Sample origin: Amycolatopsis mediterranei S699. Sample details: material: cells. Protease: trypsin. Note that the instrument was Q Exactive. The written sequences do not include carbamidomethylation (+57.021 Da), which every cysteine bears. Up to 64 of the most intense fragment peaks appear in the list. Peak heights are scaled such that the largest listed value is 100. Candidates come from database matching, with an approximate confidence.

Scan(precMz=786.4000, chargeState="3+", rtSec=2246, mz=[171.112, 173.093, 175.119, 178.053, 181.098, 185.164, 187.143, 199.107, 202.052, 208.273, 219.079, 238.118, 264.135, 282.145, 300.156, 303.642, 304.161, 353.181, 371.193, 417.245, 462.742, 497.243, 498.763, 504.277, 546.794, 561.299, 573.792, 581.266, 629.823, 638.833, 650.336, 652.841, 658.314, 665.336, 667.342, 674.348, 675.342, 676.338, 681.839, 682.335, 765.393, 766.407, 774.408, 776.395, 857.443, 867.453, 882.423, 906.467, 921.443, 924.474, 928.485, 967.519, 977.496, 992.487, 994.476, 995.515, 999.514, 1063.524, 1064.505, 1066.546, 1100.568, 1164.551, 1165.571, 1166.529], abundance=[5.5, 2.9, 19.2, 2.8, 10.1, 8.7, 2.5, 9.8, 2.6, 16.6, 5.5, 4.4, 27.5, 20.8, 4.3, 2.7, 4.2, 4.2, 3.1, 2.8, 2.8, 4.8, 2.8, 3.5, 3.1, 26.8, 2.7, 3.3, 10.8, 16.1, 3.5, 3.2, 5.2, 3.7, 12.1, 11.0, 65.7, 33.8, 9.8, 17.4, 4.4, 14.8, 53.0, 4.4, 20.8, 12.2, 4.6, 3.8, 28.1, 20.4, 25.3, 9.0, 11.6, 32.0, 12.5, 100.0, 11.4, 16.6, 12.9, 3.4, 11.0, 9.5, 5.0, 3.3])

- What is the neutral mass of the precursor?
  Evaluating 3 × (m/z − 1.00728) gives 2356.178 Da.

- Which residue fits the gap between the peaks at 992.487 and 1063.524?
  The difference is 71.037, which corresponds to alanine (A), residue mass 71.037.

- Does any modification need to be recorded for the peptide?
  Yes. To be listed: oxidation on M16.

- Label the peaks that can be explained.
  995.52 = b10+, 675.34 = y6+, 774.41 = y7+, 992.49 = y9+, 921.44 = y8+, 561.30 = y5+, 928.49 = y9-CH4SO+, 282.15 = internal PTT-H2O, 857.44 = y8-CH4SO+, 924.47 = b9+, 175.12 = y1+, 1063.52 = y10+, 638.83 = b13-H2O++, 766.41 = b7+, 867.45 = b8+, 667.34 = b6+, 977.50 = b10-H2O+, 999.51 = y10-CH4SO+, 674.35 = b14-H2O++, 1100.57 = y11-CH4SO+, 181.10 = internal PT-H2O, 681.84 = y13++, 199.11 = internal PT, 1164.55 = y11+, 967.52 = a10+, 171.11 = internal PT-CO, 219.08 = internal AM(ox), 658.31 = y6-NH3+, 300.16 = internal PTT, 304.16 = y2+, 906.47 = b9-H2O+, 504.28 = y4+, 371.19 = internal APTT, 546.79 = b11++, 173.09 = internal TA, 417.25 = y3+, 462.74 = b9++, 187.14 = a2+

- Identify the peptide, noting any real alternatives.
  * LTVTHDVTGAPTTAAM(ox)VNGSLER (very strong, 99%)

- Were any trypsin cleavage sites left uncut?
  Count: 0.

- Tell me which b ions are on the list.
  b6, b7, b8, b9, b10 and b11.

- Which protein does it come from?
  Activator of Hsp90 ATPase homologue 1/2-like C-terminal domain-containing protein (RAM_05885, A0A9R0U6J3), residues 114 to 136.

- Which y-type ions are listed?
  y1, y2, y3, y4, y5, y6, y7, y8, y9, y10, y11 and y13.